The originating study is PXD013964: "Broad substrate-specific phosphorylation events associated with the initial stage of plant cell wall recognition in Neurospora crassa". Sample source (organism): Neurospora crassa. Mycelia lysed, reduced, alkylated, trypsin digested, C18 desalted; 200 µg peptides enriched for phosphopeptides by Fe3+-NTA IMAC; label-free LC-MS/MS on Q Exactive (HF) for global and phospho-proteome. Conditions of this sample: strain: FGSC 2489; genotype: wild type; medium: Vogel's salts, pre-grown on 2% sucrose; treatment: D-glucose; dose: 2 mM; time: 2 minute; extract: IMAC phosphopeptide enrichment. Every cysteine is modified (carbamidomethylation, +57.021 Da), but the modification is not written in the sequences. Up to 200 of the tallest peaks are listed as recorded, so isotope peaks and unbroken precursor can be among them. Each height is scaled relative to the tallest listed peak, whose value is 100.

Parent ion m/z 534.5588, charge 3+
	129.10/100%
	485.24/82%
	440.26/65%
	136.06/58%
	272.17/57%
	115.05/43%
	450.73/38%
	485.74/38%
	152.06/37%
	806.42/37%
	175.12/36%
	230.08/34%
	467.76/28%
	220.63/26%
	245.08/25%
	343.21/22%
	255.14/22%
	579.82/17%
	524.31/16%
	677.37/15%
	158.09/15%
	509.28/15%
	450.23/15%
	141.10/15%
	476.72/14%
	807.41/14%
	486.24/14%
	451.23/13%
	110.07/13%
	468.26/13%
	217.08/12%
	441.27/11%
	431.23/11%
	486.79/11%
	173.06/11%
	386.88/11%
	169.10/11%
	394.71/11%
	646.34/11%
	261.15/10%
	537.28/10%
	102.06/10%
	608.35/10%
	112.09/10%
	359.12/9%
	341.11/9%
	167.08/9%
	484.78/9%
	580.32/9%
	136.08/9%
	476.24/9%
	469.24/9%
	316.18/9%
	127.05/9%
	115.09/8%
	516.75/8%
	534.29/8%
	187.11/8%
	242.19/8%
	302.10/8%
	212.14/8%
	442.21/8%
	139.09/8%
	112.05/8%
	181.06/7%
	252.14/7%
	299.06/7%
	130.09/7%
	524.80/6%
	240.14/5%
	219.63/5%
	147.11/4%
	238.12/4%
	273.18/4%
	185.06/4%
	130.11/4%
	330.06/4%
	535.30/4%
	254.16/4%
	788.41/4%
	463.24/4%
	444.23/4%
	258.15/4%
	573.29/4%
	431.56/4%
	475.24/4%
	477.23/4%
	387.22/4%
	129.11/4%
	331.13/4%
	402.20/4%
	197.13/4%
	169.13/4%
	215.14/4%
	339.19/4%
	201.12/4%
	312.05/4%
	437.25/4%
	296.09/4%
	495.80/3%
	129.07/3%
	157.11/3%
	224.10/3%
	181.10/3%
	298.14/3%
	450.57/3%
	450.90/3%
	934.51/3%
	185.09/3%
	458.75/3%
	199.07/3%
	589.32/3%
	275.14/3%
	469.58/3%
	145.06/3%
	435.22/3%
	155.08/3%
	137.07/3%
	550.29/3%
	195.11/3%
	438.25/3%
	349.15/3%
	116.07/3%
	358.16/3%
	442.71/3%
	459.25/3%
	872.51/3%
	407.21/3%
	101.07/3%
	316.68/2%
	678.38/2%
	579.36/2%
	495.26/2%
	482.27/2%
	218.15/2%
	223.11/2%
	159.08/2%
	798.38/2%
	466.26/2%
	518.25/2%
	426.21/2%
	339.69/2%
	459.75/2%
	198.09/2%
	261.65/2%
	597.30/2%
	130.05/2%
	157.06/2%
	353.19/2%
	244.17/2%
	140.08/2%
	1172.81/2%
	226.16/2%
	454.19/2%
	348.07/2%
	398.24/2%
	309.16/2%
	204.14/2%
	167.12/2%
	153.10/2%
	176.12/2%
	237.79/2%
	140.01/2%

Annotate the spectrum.
y1 at 175.12, y2 at 272.17, y3 at 343.21, y4 at 440.26, y4++ at 220.63, b2 at 115.05, b3 at 230.08, b4 at 359.12, y1-H2O at 157.11, y1-NH3 at 158.09, y2-H2O at 254.16, y2-NH3 at 255.14, y5-H3PO4 at 509.28, y6-H3PO4 at 608.35, y9-H3PO4++ at 516.75, y10-H3PO4++ at 573.29, b4-H2O at 341.11, b5-H2O at 454.19, a4 at 331.13, internal GDE at 302.10, internal DEL at 358.16, immonium E at 102.06, immonium R-NH3 at 112.09, immonium R at 129.11, y1 isotope at 176.12, y2 isotope at 273.18, y4 isotope at 441.27

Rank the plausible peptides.
GGDELKES(+79.97)VS(+79.97)PAPR
P(correct): 99%

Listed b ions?
b2, b3 and b4.

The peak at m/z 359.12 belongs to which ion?
mz=359.12; ion=b4; description=the first 4 residues (GGDE), charge 1+

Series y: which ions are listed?
y1, y2, y3 and y4.